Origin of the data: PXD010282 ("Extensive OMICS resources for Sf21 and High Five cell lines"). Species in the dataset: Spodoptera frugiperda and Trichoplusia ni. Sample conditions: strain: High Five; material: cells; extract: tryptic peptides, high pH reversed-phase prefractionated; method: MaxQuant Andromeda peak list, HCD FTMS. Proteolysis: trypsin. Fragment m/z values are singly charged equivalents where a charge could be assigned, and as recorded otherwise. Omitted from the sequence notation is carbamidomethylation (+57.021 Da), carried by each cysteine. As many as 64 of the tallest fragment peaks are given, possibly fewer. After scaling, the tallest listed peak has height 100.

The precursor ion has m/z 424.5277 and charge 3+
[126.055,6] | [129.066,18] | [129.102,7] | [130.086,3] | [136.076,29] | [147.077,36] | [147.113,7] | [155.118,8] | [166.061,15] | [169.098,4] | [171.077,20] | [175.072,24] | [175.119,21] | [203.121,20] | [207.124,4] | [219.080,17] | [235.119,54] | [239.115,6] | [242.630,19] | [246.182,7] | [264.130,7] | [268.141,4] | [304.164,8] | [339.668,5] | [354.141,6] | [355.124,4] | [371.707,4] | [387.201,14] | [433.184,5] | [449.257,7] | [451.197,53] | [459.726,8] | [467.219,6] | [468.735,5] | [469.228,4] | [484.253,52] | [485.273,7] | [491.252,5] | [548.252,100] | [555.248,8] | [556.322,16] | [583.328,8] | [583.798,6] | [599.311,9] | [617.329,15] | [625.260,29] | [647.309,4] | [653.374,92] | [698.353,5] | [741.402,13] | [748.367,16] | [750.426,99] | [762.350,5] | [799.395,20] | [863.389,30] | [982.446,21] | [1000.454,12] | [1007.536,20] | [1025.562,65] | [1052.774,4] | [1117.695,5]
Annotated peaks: 175.119 -> y1+ +R, 304.164 -> y2+ +E, 451.197 -> y3+ +M(ox), 548.252 -> y4+ +P, 647.309 -> y5+ +V, 762.350 -> y6+ +D, 863.389 -> y7+ +T, 1000.454 -> y8+ +H, 175.072 -> b2+ +SS, 625.260 -> b6+, 387.201 -> y3-CH4SO+, 433.184 -> y3-H2O+, 484.253 -> y4-CH4SO+, 698.353 -> y6-CH4SO+, 799.395 -> y7-CH4SO+, 982.446 -> y8-H2O+, 147.077 -> a2+, 354.141 -> internal HTD
Peptide: SSPHTDVPM(ox)ER [0.99]
Elemental formula: C51H82N16O20S
Monoisotopic mass: 1270.5612 Da
Error: +0.1 ppm
Backbone bonds with an ion: 9 of 10
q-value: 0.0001
Source protein: LOW QUALITY PROTEIN: baculoviral IAP repeat-containing protein 6-like (LOC113492500, A0A7E5VBV7)
Location: 1180-1190
Species: Trichoplusia ni
Observed mass: 1270.561 Da
Residues whose order the peaks leave open: none